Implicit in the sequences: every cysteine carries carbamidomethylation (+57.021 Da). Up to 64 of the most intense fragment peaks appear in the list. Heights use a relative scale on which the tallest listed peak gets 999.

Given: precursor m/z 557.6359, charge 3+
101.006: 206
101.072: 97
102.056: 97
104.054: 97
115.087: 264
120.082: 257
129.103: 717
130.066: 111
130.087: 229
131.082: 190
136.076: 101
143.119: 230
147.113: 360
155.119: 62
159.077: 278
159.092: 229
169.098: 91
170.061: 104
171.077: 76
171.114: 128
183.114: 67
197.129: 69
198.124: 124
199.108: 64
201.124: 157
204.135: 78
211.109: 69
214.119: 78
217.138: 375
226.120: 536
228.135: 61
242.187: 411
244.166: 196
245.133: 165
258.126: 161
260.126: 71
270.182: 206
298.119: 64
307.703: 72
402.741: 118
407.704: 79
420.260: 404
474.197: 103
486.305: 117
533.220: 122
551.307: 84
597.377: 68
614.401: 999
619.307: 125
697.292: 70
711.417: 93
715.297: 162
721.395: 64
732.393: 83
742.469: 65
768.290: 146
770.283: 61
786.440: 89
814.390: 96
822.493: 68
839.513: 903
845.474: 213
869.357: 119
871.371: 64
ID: TGTSEWAVPQPTRLK
Conf.: strong
Modified residues: none; Molecular formula: C74H119N21O23; Monoisotopic mass: 1669.8788 Da; Bonds covered: 5 of 14; Protein match: Intersectin-2 (ITSN2, Q9NZM3); Species: Homo sapiens; Stretches of unproven order: T1-G2, S4-V8, P9-Q10, P11-L14
Labelled peaks:
101.072: imm(Q)
102.056: imm(E)
129.103: y1-H2O
130.087: y1-NH3
131.082: a2
147.113: y1
159.077: b2
159.092: imm(W)
242.187: y2-H2O
260.126: b3
307.703: y5++
420.260: y7++
474.197: int. SEWA
597.377: y5-NH3
614.401: y5
822.493: y7-NH3
839.513: y7

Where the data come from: Taxon: Homo sapiens. Conditions of this sample: method: Q Exactive, LC-MS/MS. Proteins were proteolysed with trypsin. The technique used to fragment the peptides was HCD.